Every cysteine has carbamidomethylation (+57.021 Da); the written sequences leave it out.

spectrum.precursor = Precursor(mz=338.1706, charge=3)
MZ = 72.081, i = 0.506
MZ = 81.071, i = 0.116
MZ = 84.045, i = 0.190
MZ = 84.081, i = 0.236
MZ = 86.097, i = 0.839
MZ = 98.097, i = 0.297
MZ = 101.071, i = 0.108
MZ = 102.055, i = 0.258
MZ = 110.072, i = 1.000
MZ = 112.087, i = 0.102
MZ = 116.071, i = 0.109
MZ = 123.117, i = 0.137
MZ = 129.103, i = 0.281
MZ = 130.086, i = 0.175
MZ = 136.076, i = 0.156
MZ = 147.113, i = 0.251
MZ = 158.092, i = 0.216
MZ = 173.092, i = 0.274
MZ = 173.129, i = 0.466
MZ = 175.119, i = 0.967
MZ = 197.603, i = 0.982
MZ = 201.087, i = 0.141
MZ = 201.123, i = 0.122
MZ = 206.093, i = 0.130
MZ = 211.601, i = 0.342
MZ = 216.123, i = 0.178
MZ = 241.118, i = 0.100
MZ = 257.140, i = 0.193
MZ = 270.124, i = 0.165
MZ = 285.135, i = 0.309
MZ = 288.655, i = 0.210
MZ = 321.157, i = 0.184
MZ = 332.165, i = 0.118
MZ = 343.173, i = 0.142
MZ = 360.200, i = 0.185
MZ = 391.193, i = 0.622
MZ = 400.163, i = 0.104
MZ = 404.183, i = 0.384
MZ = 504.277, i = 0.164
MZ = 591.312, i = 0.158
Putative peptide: HFHSLSER
Confidence: firm, 99%
Alternative assignments: nothing close
Chemical formula: C44H65N15O13; Monoisotopic mass: 1011.4886 Da; Mass error: +1.3 ppm; Share of listed intensity explained: 56%; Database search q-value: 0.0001; Measured neutral mass: 1011.490 Da; Order not shown by the fragments: H1-F2, S6-E7
Annotated peaks: immonium E-18 84.045 | immonium L/I 86.097 | immonium E 102.055 | immonium H 110.072 | immonium R-17 112.087 | y1-17 158.092 | SL-28 internal 173.129 | y1 175.119 | SL internal 201.123 | b3^2 211.601 | a2 257.140 | b2 285.135 | precursor-18^3 332.165 | y3 391.193 | b3-18 404.183 | y4 504.277 | y5 591.312

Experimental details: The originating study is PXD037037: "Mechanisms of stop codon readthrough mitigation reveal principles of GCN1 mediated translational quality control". Species listed for the study: Caenorhabditis elegans and Homo sapiens. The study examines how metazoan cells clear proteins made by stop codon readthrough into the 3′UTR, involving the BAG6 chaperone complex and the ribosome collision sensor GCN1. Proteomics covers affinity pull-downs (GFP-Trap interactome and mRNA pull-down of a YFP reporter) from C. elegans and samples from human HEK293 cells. Protein cleavage by trypsin. Instrument: Q Exactive HF (fragmentation by HCD).